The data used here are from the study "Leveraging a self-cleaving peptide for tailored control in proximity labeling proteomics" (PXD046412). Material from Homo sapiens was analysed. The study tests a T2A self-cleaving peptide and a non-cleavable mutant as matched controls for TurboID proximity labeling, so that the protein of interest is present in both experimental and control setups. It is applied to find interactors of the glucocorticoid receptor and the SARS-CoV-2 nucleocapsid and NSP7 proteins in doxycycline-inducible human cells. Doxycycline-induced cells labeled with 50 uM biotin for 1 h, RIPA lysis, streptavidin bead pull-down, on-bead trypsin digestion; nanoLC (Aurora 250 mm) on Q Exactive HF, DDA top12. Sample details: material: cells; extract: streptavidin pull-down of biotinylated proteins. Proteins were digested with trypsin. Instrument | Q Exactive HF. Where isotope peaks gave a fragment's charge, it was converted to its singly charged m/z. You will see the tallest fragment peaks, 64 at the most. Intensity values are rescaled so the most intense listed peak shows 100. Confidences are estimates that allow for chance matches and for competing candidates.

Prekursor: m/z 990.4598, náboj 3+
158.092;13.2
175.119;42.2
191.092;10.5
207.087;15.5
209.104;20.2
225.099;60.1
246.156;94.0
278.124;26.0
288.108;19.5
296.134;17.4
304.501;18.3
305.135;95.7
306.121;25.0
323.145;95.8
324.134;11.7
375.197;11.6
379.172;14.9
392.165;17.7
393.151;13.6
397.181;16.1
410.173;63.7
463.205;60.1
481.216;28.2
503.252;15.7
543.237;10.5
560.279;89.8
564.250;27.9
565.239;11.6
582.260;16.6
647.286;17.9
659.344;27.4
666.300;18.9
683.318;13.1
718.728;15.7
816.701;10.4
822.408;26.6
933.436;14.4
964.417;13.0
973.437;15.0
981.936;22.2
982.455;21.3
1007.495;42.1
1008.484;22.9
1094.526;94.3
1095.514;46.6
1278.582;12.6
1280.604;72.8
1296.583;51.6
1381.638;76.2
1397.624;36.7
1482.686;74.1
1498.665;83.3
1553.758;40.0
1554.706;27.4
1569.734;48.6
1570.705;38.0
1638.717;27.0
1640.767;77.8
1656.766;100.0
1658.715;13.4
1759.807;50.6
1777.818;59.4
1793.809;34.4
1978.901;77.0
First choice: HSAGNSMLIPSMSVTMETSMIM[+15.9949]SNIQR - 35%; else HSAGNSMLIPSMSVTMETSM[+15.9949]IMSNIQR - 10%; else HSAGNSMLIPSMSVTM[+15.9949]ETSMIMSNIQR - 10%
Peak annotations under the best match:
mz,ion
158.092,y1-NH3
175.119,y1
207.087,b2-H2O
225.099,b2
278.124,b3-H2O
296.134,b3
1008.484,b10
1095.514,b11
1296.583,b13-NH3
1656.766,y14